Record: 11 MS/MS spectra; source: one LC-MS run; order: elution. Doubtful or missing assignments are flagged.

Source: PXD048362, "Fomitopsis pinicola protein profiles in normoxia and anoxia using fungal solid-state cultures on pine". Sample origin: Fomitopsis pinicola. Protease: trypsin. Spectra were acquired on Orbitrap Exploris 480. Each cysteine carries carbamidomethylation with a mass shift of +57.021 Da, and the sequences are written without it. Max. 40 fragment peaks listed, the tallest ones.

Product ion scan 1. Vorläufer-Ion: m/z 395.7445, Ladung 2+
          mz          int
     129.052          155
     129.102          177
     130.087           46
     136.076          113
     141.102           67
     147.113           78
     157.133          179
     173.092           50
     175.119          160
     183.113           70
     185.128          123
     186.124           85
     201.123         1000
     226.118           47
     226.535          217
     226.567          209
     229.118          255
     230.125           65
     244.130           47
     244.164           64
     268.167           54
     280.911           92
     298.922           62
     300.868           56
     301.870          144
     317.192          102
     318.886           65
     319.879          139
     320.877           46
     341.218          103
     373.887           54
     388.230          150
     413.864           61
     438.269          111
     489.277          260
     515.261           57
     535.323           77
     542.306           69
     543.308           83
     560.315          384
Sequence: ALAPPPPK [almost certain, 99%]
Order not shown by the fragments: A1-L2
Peaks accounted for:
mz,ion
129.102,y(1)-H2O
130.087,y(1)-NH3
147.113,y(1)
157.133,a(2)
185.128,b(2)
244.164,y(2)
268.167,y(5)++
341.218,y(3)
438.269,y(4)
535.323,y(5)
Another precursor seems to contribute: DLATAAAR/2 at m/z 394.72, with y(1) 175.119, b(2) 229.118, y(3) 317.192, y(4) 388.230, y(5) 489.277, y(6) 560.315

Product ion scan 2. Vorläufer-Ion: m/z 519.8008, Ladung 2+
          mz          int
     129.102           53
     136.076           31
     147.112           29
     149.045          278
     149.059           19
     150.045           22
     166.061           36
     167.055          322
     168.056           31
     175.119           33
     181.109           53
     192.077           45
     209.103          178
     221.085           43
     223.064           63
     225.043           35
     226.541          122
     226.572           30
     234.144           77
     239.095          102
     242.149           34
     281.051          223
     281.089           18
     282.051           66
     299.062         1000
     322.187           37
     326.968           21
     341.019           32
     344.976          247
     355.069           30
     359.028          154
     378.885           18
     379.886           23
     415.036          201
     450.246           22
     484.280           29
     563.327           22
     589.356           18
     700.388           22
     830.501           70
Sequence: AHLQILESK [highly likely, 90%]
Order not shown by the fragments: L6-E7
Peaks accounted for:
mz,ion
129.102,y(1)-H2O
147.112,y(1)
181.109,a(2)
209.103,b(2)
234.144,y(2)
322.187,b(3)
450.246,b(4)
484.280,y(8)++
563.327,b(5)
589.356,y(5)
700.388,y(6)-NH3
830.501,y(7)

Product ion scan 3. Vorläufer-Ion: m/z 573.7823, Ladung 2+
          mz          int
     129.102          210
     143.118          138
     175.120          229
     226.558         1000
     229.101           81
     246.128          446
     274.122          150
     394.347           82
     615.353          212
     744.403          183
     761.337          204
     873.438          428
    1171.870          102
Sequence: CLEEAQGIAR [highly likely, 90%]
Order not shown by the fragments: C1-L2, A5-A9
Peaks accounted for:
mz,ion
175.120,y(1)
246.128,a(2)
274.122,b(2)
615.353,y(6)
744.403,y(7)
873.438,y(8)

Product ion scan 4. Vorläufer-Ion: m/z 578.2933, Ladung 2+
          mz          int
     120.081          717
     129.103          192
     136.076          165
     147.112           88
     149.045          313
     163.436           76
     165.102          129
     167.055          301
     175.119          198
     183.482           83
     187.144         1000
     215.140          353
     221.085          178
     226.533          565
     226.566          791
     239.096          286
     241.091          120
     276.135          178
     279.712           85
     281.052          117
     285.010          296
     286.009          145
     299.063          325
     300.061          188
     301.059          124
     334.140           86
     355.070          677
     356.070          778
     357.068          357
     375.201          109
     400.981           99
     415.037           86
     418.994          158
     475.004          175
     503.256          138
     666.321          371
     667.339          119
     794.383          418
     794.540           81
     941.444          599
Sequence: TLFQYQAER [almost certain, 99%]
Order not shown by the fragments: T1-L2, A7-E8
Peaks accounted for:
mz,ion
120.081,F immonium
136.076,Y immonium
175.119,y(1)
187.144,a(2)
215.140,b(2)
375.201,y(3)
503.256,y(4)
666.321,y(5)
794.383,y(6)
941.444,y(7)

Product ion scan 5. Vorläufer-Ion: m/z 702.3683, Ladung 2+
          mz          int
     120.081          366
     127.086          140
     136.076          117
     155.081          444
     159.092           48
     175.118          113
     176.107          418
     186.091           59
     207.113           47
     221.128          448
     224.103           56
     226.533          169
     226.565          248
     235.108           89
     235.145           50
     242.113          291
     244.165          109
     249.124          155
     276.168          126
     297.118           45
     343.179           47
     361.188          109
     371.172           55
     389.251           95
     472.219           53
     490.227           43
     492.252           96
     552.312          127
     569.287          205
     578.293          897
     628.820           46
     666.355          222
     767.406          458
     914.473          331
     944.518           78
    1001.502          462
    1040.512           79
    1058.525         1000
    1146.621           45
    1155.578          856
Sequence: EQGAADVAVFLQR [about even, 60%]
Peaks accounted for:
mz,ion
120.081,F immonium
175.118,y(1)
297.118,b(3)-H2O
1146.621,y(11)

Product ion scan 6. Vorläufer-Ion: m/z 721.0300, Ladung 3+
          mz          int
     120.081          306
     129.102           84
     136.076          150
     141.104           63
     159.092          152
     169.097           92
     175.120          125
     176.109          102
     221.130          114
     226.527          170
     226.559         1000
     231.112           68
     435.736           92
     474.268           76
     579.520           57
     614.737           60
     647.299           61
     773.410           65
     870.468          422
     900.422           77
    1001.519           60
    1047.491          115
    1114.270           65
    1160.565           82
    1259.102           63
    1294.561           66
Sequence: FTEQFVSHALMPALDAVER [highly likely, 90%]
Order not shown by the fragments: F1-A9, A13-D15, A16-E18
Peaks accounted for:
mz,ion
120.081,F immonium
141.104,int PA-CO
169.097,int PA
175.120,y(1)
221.130,a(2)
231.112,b(2)-H2O
435.736,y(8)++
474.268,y(4)
773.410,y(7)
870.468,y(8)
1001.519,y(9)
1047.491,b(9)
1160.565,b(10)

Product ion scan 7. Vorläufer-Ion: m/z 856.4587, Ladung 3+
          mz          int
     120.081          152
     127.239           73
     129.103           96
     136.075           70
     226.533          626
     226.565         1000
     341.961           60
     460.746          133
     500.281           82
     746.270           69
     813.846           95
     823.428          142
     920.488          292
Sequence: LKVTSDLDFLTDSVLPPPEPQQK [about even, 60%]
Peaks accounted for:
mz,ion
120.081,F immonium
129.103,y(1)-H2O
460.746,y(8)++
500.281,y(4)
823.428,y(7)
920.488,y(8)

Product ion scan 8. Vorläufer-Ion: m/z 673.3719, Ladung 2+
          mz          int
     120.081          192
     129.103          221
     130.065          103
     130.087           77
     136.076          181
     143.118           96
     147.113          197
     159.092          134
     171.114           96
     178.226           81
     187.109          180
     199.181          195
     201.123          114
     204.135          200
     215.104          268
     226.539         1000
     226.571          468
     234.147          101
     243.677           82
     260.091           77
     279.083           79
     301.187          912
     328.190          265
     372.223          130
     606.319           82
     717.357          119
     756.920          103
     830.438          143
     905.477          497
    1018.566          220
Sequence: VDILGLESFAPGK [almost certain, 99%]
Order not shown by the fragments: V1-D2, G5-E7, S8-F9
Peaks accounted for:
mz,ion
120.081,F immonium
129.103,y(1)-H2O
130.087,y(1)-NH3
143.118,int LG-CO
147.113,y(1)
171.114,int LG
187.109,a(2)
204.135,y(2)
215.104,b(2)
301.187,y(3)
328.190,b(3)
372.223,y(4)
606.319,y(6)
717.357,y(7)-H2O
830.438,y(8)-H2O
905.477,y(9)
1018.566,y(10)

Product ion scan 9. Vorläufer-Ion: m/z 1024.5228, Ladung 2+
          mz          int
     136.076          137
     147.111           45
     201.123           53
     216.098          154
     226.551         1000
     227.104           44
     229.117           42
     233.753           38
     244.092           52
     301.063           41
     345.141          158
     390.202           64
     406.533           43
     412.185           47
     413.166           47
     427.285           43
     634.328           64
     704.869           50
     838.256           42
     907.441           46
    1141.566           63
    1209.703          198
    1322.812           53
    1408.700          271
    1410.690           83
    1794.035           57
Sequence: EVSNPLPGISSAYVMIGADK [highly likely, 90%]
Order not shown by the fragments: E1-V2, S3-L6, P7-I9, S10-V14, M15-I16, G17-D19
Peaks accounted for:
mz,ion
136.076,Y immonium
147.111,y(1)
201.123,a(2)
229.117,b(2)
390.202,y(4)
412.185,b(4)-H2O
413.166,b(4)-NH3
634.328,y(6)
704.869,y(14)++
1141.566,y(11)
1408.700,y(14)

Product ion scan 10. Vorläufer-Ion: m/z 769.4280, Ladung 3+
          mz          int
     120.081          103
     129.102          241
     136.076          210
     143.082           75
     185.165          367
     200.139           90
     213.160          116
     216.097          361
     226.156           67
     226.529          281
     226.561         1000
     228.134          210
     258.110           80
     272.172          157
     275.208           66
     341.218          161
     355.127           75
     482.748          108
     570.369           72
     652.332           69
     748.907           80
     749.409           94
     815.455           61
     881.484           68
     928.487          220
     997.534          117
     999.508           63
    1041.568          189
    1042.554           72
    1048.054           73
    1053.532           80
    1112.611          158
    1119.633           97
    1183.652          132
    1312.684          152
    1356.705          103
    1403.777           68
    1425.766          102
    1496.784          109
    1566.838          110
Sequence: LVQENLLALEAAINEDLGKPR [almost certain, 99%]
Order not shown by the fragments: L1-V2, E4-L7, N14-D16, L17-K19, P20-R21
Peaks accounted for:
mz,ion
185.165,a(2)
213.160,b(2)
272.172,y(2)
341.218,b(3)
570.369,y(5)
748.907,y(14)++
749.409,y(14)++ iso1
928.487,y(8)
1041.568,y(9)
1112.611,y(10)
1183.652,y(11)
1312.684,y(12)
1425.766,y(13)

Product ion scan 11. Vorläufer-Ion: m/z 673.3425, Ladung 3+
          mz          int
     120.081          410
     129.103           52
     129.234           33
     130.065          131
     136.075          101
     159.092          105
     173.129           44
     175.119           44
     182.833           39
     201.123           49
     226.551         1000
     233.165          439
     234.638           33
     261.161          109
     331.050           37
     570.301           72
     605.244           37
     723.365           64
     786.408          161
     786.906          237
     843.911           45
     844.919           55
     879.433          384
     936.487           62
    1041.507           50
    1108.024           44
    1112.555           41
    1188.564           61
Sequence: FIADGVFRAELNDFFTR [highly likely, 90%]
Order not shown by the fragments: F1-I2, G5-R8, E10-D13, F14-T16
Peaks accounted for:
mz,ion
120.081,F immonium
175.119,y(1)
233.165,a(2)
261.161,b(2)
570.301,y(4)
786.408,y(13)++
786.906,y(13)++ iso1
843.911,y(14)++
879.433,y(15)++
1041.507,y(8)
1112.555,y(9)